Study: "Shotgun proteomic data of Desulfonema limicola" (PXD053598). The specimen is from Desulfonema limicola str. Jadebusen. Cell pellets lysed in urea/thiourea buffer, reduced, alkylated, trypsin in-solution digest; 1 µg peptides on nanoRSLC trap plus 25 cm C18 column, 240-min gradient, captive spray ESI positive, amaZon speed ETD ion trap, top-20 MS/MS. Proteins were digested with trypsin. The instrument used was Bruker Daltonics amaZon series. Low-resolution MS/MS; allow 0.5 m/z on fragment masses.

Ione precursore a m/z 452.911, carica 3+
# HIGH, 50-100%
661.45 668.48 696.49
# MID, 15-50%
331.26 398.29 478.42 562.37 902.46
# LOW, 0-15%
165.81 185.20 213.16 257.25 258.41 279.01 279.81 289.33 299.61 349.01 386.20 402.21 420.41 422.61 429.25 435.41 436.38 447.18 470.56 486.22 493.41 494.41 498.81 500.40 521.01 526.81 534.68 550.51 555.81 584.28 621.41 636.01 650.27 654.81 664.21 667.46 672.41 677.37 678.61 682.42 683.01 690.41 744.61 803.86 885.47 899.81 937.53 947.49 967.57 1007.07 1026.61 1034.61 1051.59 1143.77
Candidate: KSGINPVVC[Carbamidomethyl]INR
Estimated confidence: 99%
Modifications: carbamidomethylation on C9 | Backbone bonds with an ion: 6 of 11 | Organism: Desulfonema limicola | Observed mass: 1355.711 Da | Stretches of unproven order: K1-I4, P6-V7, N11-R12
What each peak is: 289.33 = y2, 331.26 = y5²⁺, 386.20 = b4, 398.29 = b8²⁺, 402.21 = y3, 429.25 = y7²⁺, 447.18 = parent-H2O³⁺, 478.42 = b9²⁺, 500.40 = b5, 534.68 = b10²⁺ or y9-NH3²⁺, 562.37 = y4, 661.45 = y5, 696.49 = b7, 937.53 = b9-H2O